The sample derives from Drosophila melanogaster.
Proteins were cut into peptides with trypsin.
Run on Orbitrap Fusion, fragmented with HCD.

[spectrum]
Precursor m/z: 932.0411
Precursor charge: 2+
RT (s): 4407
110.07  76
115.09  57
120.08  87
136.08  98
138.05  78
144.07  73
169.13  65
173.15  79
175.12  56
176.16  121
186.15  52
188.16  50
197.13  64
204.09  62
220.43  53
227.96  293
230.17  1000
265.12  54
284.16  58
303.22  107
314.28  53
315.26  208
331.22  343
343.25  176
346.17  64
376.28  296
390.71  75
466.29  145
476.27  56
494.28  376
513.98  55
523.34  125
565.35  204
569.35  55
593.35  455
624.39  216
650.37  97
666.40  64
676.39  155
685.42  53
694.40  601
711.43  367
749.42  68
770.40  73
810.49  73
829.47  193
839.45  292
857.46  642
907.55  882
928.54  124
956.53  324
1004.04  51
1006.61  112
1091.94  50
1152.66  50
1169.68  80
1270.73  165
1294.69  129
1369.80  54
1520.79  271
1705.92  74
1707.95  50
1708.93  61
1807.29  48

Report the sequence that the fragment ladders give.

Precursor m/z 932.0411, charge 2+, neutral mass 1862.068 Da.

Starting from water plus a proton (19.018), the y series reads from the C-terminus:
y1 376.28: +357.26 = K(+229.16)
y2 523.34: +147.06 = F
y3 624.39: +101.05 = T
y4 711.43: +87.04 = S
y5 810.49: +99.06 = V
y6 907.55: +97.06 = P
y7 1006.61: +99.06 = V
y8 1169.68: +163.07 = Y
y9 1270.73: +101.05 = T
y10 1369.80: +99.07 = V
Subtracting the last y ion from MH+: 493.27 = a gap, perhaps T + Y, after taking off the terminal +229.16

We read the b series from the N-terminus, starting from a proton (1.007):
b1 331.22: +330.21 = T with the terminal +229.16
b2 494.28: +163.06 = Y
b3 593.35: +99.07 = V
b4 694.40: +101.05 = T
b5 857.46: +163.06 = Y
b6 956.53: +99.07 = V
b8 1152.66: +196.13 = a gap, perhaps P + V

matched_peptide = (tmt)-TYVTYVPVSTFK(tmt); calculated_mass = 1862.060 Da.

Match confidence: 99%
Fragment annotation:
ion	m/z
y1	376.28
y2	523.34
y3	624.39
y4	711.43
y5	810.49
y6	907.55
y7	1006.61
y8	1169.68
y9	1270.73
y10	1369.80
b1	331.22
b2	494.28
b3	593.35
b4	694.40
b5	857.46
b6	956.53
b8	1152.66
b2-H2O	476.27
b4-H2O	676.39
b5-H2O	839.45
a1	303.22
a2	466.29
a3	565.35
a4	666.40
a5	829.47
a6	928.54
internal VP-CO	169.13
internal VP	197.13
internal TY	265.12
internal PVS	284.16
imm(F)	120.08
imm(Y)	136.08
intact tag	230.17